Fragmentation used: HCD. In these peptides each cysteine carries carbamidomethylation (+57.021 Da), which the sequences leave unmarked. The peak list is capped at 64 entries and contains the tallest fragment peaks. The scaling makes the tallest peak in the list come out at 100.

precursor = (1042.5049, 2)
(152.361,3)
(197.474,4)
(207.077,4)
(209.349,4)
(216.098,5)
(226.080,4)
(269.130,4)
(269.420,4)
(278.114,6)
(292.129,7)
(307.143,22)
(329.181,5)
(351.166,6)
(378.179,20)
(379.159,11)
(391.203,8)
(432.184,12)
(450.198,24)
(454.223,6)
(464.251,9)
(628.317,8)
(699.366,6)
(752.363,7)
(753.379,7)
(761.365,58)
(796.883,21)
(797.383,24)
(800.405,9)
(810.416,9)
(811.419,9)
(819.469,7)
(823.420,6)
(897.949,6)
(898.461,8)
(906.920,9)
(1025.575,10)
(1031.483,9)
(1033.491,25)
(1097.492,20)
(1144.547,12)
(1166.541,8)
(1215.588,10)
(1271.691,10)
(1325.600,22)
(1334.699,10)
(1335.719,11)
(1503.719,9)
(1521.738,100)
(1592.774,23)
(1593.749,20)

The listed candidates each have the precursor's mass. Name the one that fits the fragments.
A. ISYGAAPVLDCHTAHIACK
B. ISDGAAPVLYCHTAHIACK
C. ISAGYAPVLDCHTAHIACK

Answer: C, ISAGYAPVLDCHTAHIACK. Matches among the b and y ions: 13 for A, 8 for B and 15 for C.

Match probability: 0.99
Labelled peaks: {"int(SAG)": 216.098, "int(AGY)": 292.129, "y2": 307.143, "b4": 329.181, "y3": 378.179, "int(SAGY)": 379.159, "y5": 628.317, "y6": 699.366, "y13-H2O²⁺": 752.363, "y13²⁺": 761.365, "y14²⁺": 796.883, "b15²⁺": 797.383, "y7": 800.405, "y16²⁺": 906.920, "precursor-H2O²⁺": 1033.491, "y9": 1097.492, "y11": 1325.600, "y13-H2O": 1503.719, "y13": 1521.738, "y14": 1592.774, "b15": 1593.749}